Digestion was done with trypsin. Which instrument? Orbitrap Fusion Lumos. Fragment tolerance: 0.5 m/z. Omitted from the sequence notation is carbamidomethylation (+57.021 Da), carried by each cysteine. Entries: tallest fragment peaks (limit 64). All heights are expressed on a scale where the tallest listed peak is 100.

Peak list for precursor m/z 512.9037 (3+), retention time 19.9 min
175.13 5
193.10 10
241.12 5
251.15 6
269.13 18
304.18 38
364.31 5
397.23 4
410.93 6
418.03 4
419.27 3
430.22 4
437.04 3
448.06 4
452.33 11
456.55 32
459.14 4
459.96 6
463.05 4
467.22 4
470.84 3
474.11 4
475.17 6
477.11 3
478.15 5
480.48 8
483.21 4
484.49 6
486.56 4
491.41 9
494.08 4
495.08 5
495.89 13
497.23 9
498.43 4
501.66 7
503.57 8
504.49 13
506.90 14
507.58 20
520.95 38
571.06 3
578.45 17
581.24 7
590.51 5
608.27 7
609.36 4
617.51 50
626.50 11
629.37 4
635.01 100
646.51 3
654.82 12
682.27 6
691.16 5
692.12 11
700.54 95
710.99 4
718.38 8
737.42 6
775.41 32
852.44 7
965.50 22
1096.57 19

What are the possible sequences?
HMLDEGHAARDER
Conf.: very high
Alternative assignments: none

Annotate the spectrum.
ion	m/z
y1+	175.13
y2+	304.18
y5+	646.51
y8++	456.55
y9++	520.95
y10++	578.45
y11++	635.01
y12++	700.54
b2+	269.13
b4+	497.23
b7++	410.93
b11++	617.51
y5-NH3+	629.37
b2-H2O+	251.15
a2+	241.12
p-H2O+++	506.90